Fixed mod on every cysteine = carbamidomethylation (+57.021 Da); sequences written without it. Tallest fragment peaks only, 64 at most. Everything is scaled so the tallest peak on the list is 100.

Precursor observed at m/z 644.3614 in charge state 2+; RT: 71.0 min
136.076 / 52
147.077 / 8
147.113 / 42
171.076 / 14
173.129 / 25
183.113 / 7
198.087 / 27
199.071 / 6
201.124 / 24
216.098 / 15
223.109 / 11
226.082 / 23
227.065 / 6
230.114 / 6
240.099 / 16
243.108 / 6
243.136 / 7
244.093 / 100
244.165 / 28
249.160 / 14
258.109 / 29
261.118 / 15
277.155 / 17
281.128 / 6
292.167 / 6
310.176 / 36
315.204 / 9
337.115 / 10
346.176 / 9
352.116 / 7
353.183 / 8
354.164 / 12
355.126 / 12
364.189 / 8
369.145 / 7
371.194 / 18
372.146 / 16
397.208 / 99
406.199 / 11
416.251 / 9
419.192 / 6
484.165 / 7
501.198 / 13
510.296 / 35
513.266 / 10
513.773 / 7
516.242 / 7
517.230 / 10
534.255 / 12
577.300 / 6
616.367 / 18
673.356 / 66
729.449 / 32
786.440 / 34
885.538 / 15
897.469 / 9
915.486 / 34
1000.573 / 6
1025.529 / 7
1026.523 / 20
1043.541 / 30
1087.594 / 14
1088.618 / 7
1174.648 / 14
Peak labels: 147.113 y1 +K, 244.165 y2 +P, 315.204 y3 +A, 416.251 y4 +T, 616.367 y6 +TV, 729.449 y7 +L, 885.538 y9 +GV, 1000.573 y10 +D, 1087.594 y11 +S, 1174.648 y12 +S, 201.124 b2 +LS, 183.113 b2-H2O, 173.129 a2
Sequence: LSSDGVLTVTAPK 99%
Error: +0.1 ppm
Explained intensity: 20%
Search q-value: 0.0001
Observed mass: 1286.708 Da
Order taken from the database: G5-V6, T8-V9
Likely also present: DQQEIYISYK, charge 2, m/z 643.82; its peaks: 244.093 b2, 310.176 y2, 397.208 y3, 501.198 b4, 510.296 y4, 673.356 y5, 786.440 y6, 915.486 y7, 1043.541 y8

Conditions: Species: Bombyx mori. Recorded for this sample: material: whole animal; time: egg, freshly laid (white); stage: egg. Peptides were produced with trypsin as the protease. These are HCD spectra acquired on Orbitrap Exploris 480.